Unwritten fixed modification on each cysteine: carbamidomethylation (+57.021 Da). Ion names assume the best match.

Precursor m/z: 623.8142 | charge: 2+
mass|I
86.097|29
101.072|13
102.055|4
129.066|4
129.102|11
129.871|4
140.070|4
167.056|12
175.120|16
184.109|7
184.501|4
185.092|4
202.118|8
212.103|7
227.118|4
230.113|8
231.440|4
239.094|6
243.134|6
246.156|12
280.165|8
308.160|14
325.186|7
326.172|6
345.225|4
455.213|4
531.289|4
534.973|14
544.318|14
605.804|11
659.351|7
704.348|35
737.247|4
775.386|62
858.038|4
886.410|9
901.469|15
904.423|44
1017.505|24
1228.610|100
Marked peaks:
y(1) +R 175.120
y(2) +A 246.156
y(3) +V 345.225
y(5) +QA 544.318
y(6) +C 704.348
y(7) +A 775.386
y(8) +E 904.423
y(9) +L 1017.505
b(2) +QT 230.113
y(8)-H2O 886.410
b(2)-H2O 212.103
b(3)-H2O 325.186
b(3)-NH3 326.172
b(4)-NH3 455.213
a(1) 101.072
a(2) 202.118
int(LE) 243.134
imm L/I 86.097
imm E 102.055
Call: QTLEACQAVAR - near certain, 99%
Modifications: only the fixed ones; Chemical formula: C50H87N17O18S; Bond coverage: 8 of 10; Source protein: N-succinylarginine dihydrolase (astB, O50175); Species: Pseudomonas aeruginosa

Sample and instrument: Species of origin: Pseudomonas aeruginosa BWHPSA046. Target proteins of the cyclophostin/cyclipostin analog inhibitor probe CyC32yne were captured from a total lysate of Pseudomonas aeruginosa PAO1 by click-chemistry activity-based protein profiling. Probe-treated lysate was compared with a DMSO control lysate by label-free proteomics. Sample conditions: strain: PAO1; material: total cell lysate; extract: streptavidin enrichment of desthiobiotin-clicked proteins. Proteolysis was carried out with trypsin. Instrument: Q Exactive Plus. The software merged each recognised isotope cluster into one peak at charge 1.